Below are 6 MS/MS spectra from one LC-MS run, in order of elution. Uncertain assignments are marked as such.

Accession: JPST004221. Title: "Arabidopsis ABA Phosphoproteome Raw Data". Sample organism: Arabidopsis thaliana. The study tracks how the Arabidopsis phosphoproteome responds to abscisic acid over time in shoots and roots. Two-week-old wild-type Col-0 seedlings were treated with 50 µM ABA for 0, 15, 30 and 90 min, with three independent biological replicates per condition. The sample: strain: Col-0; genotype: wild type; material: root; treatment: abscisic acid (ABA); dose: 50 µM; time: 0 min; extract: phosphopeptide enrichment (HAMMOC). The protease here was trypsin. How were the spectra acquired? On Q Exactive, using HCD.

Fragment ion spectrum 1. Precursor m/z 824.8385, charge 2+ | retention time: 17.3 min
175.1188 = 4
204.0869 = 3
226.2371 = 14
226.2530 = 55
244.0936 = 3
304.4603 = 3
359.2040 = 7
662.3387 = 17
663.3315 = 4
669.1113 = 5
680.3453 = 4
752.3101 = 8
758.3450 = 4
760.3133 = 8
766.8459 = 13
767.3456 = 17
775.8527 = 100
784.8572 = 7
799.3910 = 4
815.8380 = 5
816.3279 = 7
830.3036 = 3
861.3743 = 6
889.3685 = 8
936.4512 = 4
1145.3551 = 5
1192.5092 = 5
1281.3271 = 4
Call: NEFSHHHPHS[Phospho]PSR [90%]
Cleavages seen: 5 of 12; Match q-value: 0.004; Precursor neutral mass: 1647.662 Da; Residues the ladder does not order: N1-E2, F3-H6, P8-S10, P11-S12
Ion assignments:
175.1188 = 4 y(1)
204.0869 = 3 n/a
226.2371 = 14 n/a
226.2530 = 55 n/a
244.0936 = 3 b(2)
304.4603 = 3 n/a
359.2040 = 7 y(3)
662.3387 = 17 y(6)-H3PO4
663.3315 = 4 n/a
669.1113 = 5 n/a
680.3453 = 4 n/a
752.3101 = 8 b(6)
758.3450 = 4 n/a
760.3133 = 8 y(6)
766.8459 = 13 n/a
767.3456 = 17 n/a
775.8527 = 100 precursor-H3PO4(2+)
784.8572 = 7 n/a
799.3910 = 4 y(7)-H3PO4
815.8380 = 5 precursor-H2O(2+)
816.3279 = 7 precursor-NH3(2+)
830.3036 = 3 n/a
861.3743 = 6 a(7)
889.3685 = 8 b(7)
936.4512 = 4 y(8)-H3PO4
1145.3551 = 5 n/a
1192.5092 = 5 b(10)-H3PO4
1281.3271 = 4 n/a

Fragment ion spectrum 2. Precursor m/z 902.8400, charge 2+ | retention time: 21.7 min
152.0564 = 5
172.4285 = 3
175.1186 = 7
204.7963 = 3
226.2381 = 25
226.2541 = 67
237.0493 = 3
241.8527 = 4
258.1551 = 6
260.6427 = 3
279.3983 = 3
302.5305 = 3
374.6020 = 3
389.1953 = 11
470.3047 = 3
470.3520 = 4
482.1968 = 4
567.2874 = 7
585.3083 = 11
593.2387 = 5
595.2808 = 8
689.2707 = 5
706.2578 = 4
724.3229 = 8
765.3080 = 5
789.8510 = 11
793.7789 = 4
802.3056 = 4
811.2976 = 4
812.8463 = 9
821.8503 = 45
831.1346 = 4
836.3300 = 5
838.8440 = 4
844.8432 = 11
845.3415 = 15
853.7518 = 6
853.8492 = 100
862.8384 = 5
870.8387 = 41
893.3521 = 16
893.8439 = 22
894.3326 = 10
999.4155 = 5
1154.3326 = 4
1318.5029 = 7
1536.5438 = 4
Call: ISEQHEM[Oxidation]QGM[Oxidation]DMT[Phospho]R [99%]
Cleavages seen: 5 of 13; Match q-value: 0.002; Precursor neutral mass: 1803.665 Da; Residues the ladder does not order: I1-H5, M7-Q8, G9-D11, M12-T13
Ion assignments:
152.0564 = 5 n/a
172.4285 = 3 n/a
175.1186 = 7 y(1)
204.7963 = 3 n/a
226.2381 = 25 n/a
226.2541 = 67 n/a
237.0493 = 3 n/a
241.8527 = 4 n/a
258.1551 = 6 y(2)-H3PO4
260.6427 = 3 n/a
279.3983 = 3 n/a
302.5305 = 3 n/a
374.6020 = 3 n/a
389.1953 = 11 y(3)-H3PO4
470.3047 = 3 n/a
470.3520 = 4 n/a
482.1968 = 4 int(SEQH)
567.2874 = 7 a(5)
585.3083 = 11 n/a
593.2387 = 5 b(10)-H2O(2+)
595.2808 = 8 b(5)
689.2707 = 5 y(11)-H3PO4(2+)
706.2578 = 4 n/a
724.3229 = 8 b(6)
765.3080 = 5 n/a
789.8510 = 11 n/a
793.7789 = 4 y(12)-H2O(2+)
802.3056 = 4 n/a
811.2976 = 4 n/a
812.8463 = 9 n/a
821.8503 = 45 n/a
831.1346 = 4 n/a
836.3300 = 5 y(7)-H3PO4
838.8440 = 4 n/a
844.8432 = 11 n/a
845.3415 = 15 n/a
853.7518 = 6 n/a
853.8492 = 100 precursor-H3PO4(2+)
862.8384 = 5 n/a
870.8387 = 41 precursor-CH4SO(2+)
893.3521 = 16 n/a
893.8439 = 22 n/a
894.3326 = 10 n/a
999.4155 = 5 b(8)
1154.3326 = 4 n/a
1318.5029 = 7 b(11)
1536.5438 = 4 n/a

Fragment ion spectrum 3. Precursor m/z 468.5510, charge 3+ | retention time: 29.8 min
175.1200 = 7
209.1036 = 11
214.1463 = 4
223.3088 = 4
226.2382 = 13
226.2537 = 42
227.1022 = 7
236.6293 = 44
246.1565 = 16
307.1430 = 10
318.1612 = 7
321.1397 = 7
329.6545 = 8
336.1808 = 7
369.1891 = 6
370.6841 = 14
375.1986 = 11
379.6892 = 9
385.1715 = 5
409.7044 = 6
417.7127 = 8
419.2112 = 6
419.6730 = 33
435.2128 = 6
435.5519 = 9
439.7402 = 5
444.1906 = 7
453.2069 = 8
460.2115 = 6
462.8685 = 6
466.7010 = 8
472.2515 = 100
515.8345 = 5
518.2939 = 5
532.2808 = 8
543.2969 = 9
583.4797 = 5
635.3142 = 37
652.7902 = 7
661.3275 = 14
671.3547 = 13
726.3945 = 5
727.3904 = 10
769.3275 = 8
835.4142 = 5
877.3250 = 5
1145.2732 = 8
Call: VKS[Phospho]M[Oxidation]VQYPEAR [99%]
Cleavages seen: 7 of 10; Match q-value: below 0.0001; Precursor neutral mass: 1402.631 Da; Residues the ladder does not order: K2-V5
Ion assignments:
175.1200 = 7 y(1)
209.1036 = 11 n/a
214.1463 = 4 n/a
223.3088 = 4 n/a
226.2382 = 13 n/a
226.2537 = 42 n/a
227.1022 = 7 int(PE)
236.6293 = 44 y(4)(2+)
246.1565 = 16 y(2)
307.1430 = 10 n/a
318.1612 = 7 y(5)(2+)
321.1397 = 7 b(5)(2+)
329.6545 = 8 n/a
336.1808 = 7 b(6)-H3PO4(2+)
369.1891 = 6 n/a
370.6841 = 14 n/a
375.1986 = 11 y(3)
379.6892 = 9 n/a
385.1715 = 5 b(6)(2+)
409.7044 = 6 n/a
417.7127 = 8 b(7)-H3PO4(2+)
419.2112 = 6 n/a
419.6730 = 33 n/a
435.2128 = 6 n/a
435.5519 = 9 n/a
439.7402 = 5 n/a
444.1906 = 7 n/a
453.2069 = 8 n/a
460.2115 = 6 n/a
462.8685 = 6 n/a
466.7010 = 8 b(7)(2+)
472.2515 = 100 y(4)
515.8345 = 5 n/a
518.2939 = 5 n/a
532.2808 = 8 n/a
543.2969 = 9 b(5)-H3PO4
583.4797 = 5 n/a
635.3142 = 37 y(5)
652.7902 = 7 y(10)(2+)
661.3275 = 14 n/a
671.3547 = 13 b(6)-H3PO4
726.3945 = 5 n/a
727.3904 = 10 n/a
769.3275 = 8 b(6)
835.4142 = 5 n/a
877.3250 = 5 n/a
1145.2732 = 8 n/a

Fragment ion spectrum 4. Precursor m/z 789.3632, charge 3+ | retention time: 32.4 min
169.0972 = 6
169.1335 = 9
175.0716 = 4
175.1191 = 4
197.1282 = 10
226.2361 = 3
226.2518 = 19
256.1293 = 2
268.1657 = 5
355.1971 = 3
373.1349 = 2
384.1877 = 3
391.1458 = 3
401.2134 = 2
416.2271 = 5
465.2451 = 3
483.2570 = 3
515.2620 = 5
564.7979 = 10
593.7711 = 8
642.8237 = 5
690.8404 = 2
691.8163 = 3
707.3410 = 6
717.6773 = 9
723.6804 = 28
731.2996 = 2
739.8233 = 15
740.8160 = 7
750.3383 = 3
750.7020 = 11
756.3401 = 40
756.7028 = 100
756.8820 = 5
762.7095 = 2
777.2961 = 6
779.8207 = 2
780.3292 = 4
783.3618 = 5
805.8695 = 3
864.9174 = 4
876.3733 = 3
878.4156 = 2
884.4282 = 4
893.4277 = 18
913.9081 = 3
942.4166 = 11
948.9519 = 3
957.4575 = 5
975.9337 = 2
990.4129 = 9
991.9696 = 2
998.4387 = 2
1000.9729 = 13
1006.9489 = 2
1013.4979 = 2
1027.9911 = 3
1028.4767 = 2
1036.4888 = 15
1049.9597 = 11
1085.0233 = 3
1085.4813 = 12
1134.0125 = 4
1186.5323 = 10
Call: VPASQGSEVESS[Phospho]VGGGSAQRPGSR [50%] / VPASQGSEVES[Phospho]SVGGGSAQRPGSR [45%]
Same sequence; the site is what is uncertain.
Precursor neutral mass: 2365.068 Da
Ion assignments, taking the likeliest candidate:
169.0972 = 6 int(PA)
169.1335 = 9 a(2)
175.0716 = 4 n/a
175.1191 = 4 y(1)
197.1282 = 10 b(2)
226.2361 = 3 n/a
226.2518 = 19 n/a
256.1293 = 2 int(PAS)
268.1657 = 5 b(3)
355.1971 = 3 b(4)
373.1349 = 2 n/a
384.1877 = 3 int(PASQ)
391.1458 = 3 n/a
401.2134 = 2 n/a
416.2271 = 5 y(4)
465.2451 = 3 b(5)-H2O
483.2570 = 3 b(5)
515.2620 = 5 y(11)(2+)
564.7979 = 10 y(12)(2+)
593.7711 = 8 n/a
642.8237 = 5 y(14)-H3PO4(2+)
690.8404 = 2 n/a
691.8163 = 3 y(14)(2+)
707.3410 = 6 y(15)-H3PO4(2+)
717.6773 = 9 n/a
723.6804 = 28 n/a
731.2996 = 2 n/a
739.8233 = 15 n/a
740.8160 = 7 n/a
750.3383 = 3 n/a
750.7020 = 11 n/a
756.3401 = 40 y(23)(3+)
756.7028 = 100 precursor-H3PO4(3+)
756.8820 = 5 y(16)-H3PO4(2+)
762.7095 = 2 n/a
777.2961 = 6 n/a
779.8207 = 2 n/a
780.3292 = 4 n/a
783.3618 = 5 precursor-H2O(3+)
805.8695 = 3 y(16)(2+)
864.9174 = 4 y(18)-H3PO4(2+)
876.3733 = 3 n/a
878.4156 = 2 n/a
884.4282 = 4 n/a
893.4277 = 18 y(19)-H3PO4(2+)
913.9081 = 3 y(18)(2+)
942.4166 = 11 y(19)(2+)
948.9519 = 3 n/a
957.4575 = 5 y(20)-H3PO4(2+)
975.9337 = 2 b(20)(2+)
990.4129 = 9 n/a
991.9696 = 2 n/a
998.4387 = 2 n/a
1000.9729 = 13 y(21)-H3PO4(2+)
1006.9489 = 2 n/a
1013.4979 = 2 n/a
1027.9911 = 3 n/a
1028.4767 = 2 n/a
1036.4888 = 15 y(22)-H3PO4(2+)
1049.9597 = 11 y(21)(2+)
1085.0233 = 3 y(23)-H3PO4(2+)
1085.4813 = 12 y(22)(2+)
1134.0125 = 4 y(23)(2+)
1186.5323 = 10 n/a

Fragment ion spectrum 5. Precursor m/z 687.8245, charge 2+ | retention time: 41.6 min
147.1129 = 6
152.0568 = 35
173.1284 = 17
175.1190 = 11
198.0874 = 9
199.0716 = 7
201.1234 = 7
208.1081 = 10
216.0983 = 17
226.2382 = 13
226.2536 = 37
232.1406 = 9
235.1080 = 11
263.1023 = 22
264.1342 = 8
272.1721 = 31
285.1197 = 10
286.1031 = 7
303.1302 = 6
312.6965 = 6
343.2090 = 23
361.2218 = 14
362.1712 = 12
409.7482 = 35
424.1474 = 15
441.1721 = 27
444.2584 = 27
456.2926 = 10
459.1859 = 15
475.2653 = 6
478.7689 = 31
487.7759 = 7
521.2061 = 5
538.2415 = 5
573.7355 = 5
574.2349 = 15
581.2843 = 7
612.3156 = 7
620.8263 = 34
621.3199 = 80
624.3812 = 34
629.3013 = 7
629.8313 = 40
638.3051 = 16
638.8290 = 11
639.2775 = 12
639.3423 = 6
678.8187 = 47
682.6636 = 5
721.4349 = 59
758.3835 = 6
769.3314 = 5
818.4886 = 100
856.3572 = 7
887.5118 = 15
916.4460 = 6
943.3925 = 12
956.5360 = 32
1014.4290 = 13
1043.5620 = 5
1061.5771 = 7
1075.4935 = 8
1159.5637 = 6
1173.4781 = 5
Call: QSSSS[Phospho]PPPALAPR [99%]
Cleavages seen: 9 of 12; Precursor neutral mass: 1373.634 Da; Residues the ladder does not order: Q1-S2, S4-S5, P8-A9
Ion assignments:
147.1129 = 6 n/a
152.0568 = 35 n/a
173.1284 = 17 n/a
175.1190 = 11 y(1)
198.0874 = 9 b(2)-H2O
199.0716 = 7 b(2)-NH3
201.1234 = 7 n/a
208.1081 = 10 n/a
216.0983 = 17 b(2)
226.2382 = 13 n/a
226.2536 = 37 n/a
232.1406 = 9 n/a
235.1080 = 11 n/a
263.1023 = 22 n/a
264.1342 = 8 n/a
272.1721 = 31 y(2)
285.1197 = 10 b(3)-H2O
286.1031 = 7 b(3)-NH3
303.1302 = 6 b(3)
312.6965 = 6 y(6)(2+)
343.2090 = 23 y(3)
361.2218 = 14 y(7)(2+)
362.1712 = 12 n/a
409.7482 = 35 y(8)(2+)
424.1474 = 15 n/a
441.1721 = 27 n/a
444.2584 = 27 y(9)-H3PO4(2+)
456.2926 = 10 y(4)
459.1859 = 15 b(5)-H3PO4
475.2653 = 6 n/a
478.7689 = 31 n/a
487.7759 = 7 y(10)-H3PO4(2+)
521.2061 = 5 n/a
538.2415 = 5 n/a
573.7355 = 5 n/a
574.2349 = 15 n/a
581.2843 = 7 n/a
612.3156 = 7 n/a
620.8263 = 34 n/a
621.3199 = 80 n/a
624.3812 = 34 y(6)
629.3013 = 7 n/a
629.8313 = 40 n/a
638.3051 = 16 n/a
638.8290 = 11 n/a
639.2775 = 12 n/a
639.3423 = 6 n/a
678.8187 = 47 precursor-H2O(2+)
682.6636 = 5 n/a
721.4349 = 59 y(7)
758.3835 = 6 n/a
769.3314 = 5 n/a
818.4886 = 100 y(8)
856.3572 = 7 n/a
887.5118 = 15 y(9)-H3PO4
916.4460 = 6 n/a
943.3925 = 12 n/a
956.5360 = 32 n/a
1014.4290 = 13 b(10)-H2O
1043.5620 = 5 n/a
1061.5771 = 7 y(11)-H3PO4
1075.4935 = 8 n/a
1159.5637 = 6 n/a
1173.4781 = 5 n/a

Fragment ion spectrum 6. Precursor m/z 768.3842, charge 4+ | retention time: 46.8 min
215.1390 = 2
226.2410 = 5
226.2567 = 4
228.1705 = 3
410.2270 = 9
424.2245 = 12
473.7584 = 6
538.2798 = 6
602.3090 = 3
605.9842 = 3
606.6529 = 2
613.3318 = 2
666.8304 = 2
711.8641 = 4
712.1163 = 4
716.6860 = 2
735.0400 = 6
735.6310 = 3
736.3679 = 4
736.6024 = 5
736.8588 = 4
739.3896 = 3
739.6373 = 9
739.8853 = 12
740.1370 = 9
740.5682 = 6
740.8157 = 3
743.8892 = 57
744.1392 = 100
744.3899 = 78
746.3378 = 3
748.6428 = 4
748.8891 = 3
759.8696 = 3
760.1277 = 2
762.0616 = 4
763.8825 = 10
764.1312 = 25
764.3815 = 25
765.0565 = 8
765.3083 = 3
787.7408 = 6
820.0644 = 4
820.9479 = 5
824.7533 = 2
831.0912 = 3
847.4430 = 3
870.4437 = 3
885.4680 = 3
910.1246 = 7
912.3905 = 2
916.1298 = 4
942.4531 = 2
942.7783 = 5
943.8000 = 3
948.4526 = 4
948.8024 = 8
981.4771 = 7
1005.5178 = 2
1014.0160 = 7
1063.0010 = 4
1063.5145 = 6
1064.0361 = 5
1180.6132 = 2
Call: KVQEQPHVEQESAFSTRPS[Phospho]PARPVSAK [25%] / KVQEQPHVEQES[Phospho]AFSTRPSPARPVSAK [25%] / KVQEQPHVEQESAFSTRPSPARPVS[Phospho]AK [25%] / KVQEQPHVEQESAFS[Phospho]TRPSPARPVSAK [10%]
Same sequence; the site is what is uncertain.
Precursor neutral mass: 3069.508 Da
Ion assignments, taking the likeliest candidate:
215.1390 = 2 n/a
226.2410 = 5 n/a
226.2567 = 4 n/a
228.1705 = 3 b(2)
410.2270 = 9 n/a
424.2245 = 12 b(7)(2+)
473.7584 = 6 b(8)(2+)
538.2798 = 6 b(9)(2+)
602.3090 = 3 b(10)(2+)
605.9842 = 3 n/a
606.6529 = 2 n/a
613.3318 = 2 b(5)
666.8304 = 2 b(11)(2+)
711.8641 = 4 n/a
712.1163 = 4 n/a
716.6860 = 2 n/a
735.0400 = 6 n/a
735.6310 = 3 n/a
736.3679 = 4 n/a
736.6024 = 5 n/a
736.8588 = 4 b(13)-H2O(2+)
739.3896 = 3 n/a
739.6373 = 9 n/a
739.8853 = 12 n/a
740.1370 = 9 n/a
740.5682 = 6 n/a
740.8157 = 3 n/a
743.8892 = 57 precursor-H3PO4(4+)
744.1392 = 100 precursor-H3PO4(4+) iso1
744.3899 = 78 precursor-H3PO4(4+) iso2
746.3378 = 3 n/a
748.6428 = 4 n/a
748.8891 = 3 n/a
759.8696 = 3 n/a
760.1277 = 2 n/a
762.0616 = 4 n/a
763.8825 = 10 precursor-H2O(4+)
764.1312 = 25 precursor-NH3(4+)
764.3815 = 25 precursor-NH3(4+) iso1
765.0565 = 8 n/a
765.3083 = 3 n/a
787.7408 = 6 n/a
820.0644 = 4 y(22)(3+)
820.9479 = 5 y(16)-H3PO4(2+)
824.7533 = 2 n/a
831.0912 = 3 n/a
847.4430 = 3 b(7)
870.4437 = 3 n/a
885.4680 = 3 y(17)-H3PO4(2+)
910.1246 = 7 n/a
912.3905 = 2 n/a
916.1298 = 4 n/a
942.4531 = 2 n/a
942.7783 = 5 n/a
943.8000 = 3 n/a
948.4526 = 4 y(25)(3+)
948.8024 = 8 n/a
981.4771 = 7 y(26)(3+)
1005.5178 = 2 n/a
1014.0160 = 7 y(19)-H3PO4(2+)
1063.0010 = 4 y(19)(2+)
1063.5145 = 6 n/a
1064.0361 = 5 n/a
1180.6132 = 2 y(22)-H3PO4(2+)